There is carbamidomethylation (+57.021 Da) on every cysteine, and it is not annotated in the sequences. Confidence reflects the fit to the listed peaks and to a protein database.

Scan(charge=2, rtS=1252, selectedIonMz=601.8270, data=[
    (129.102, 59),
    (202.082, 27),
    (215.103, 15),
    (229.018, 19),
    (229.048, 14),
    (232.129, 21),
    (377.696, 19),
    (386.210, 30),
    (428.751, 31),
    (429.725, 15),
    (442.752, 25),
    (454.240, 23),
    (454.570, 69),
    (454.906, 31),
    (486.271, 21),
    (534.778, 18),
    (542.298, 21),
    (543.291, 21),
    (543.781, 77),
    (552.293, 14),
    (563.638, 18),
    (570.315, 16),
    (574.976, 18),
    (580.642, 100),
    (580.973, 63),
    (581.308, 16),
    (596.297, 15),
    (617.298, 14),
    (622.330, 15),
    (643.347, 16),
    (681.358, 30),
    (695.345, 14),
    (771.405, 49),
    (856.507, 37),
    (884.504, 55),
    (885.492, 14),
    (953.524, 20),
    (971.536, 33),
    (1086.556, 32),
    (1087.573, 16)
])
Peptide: KRTQEQISNV [confident]
PTMs: none | Theoretical neutral mass: 1201.6415 Da | Mass error: -1.7 ppm | Matched intensity: 35% | Species: Homo sapiens | Precursor neutral mass: 1201.639 Da | Order not fixed by the main ion series: K1-E5
Fragment ions: 215.103 y2-NH3+ | 232.129 y2+ | 377.696 b6-NH3++ | 386.210 b6++ | 442.752 b7++ | 486.271 b8++ | 534.778 b9-NH3++ | 542.298 y5-H2O+ | 543.291 b9++ | 643.347 b5+ | 771.405 b6+ | 856.507 a7+ | 884.504 b7+ | 953.524 b8-H2O+ | 971.536 b8+

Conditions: The sample originates from Homo sapiens. Sample conditions: material: frontal cortex; clinical group: Alzheimer's disease. The peptides result from digestion with Lys-N. Run on Orbitrap Eclipse, fragmented with HCD.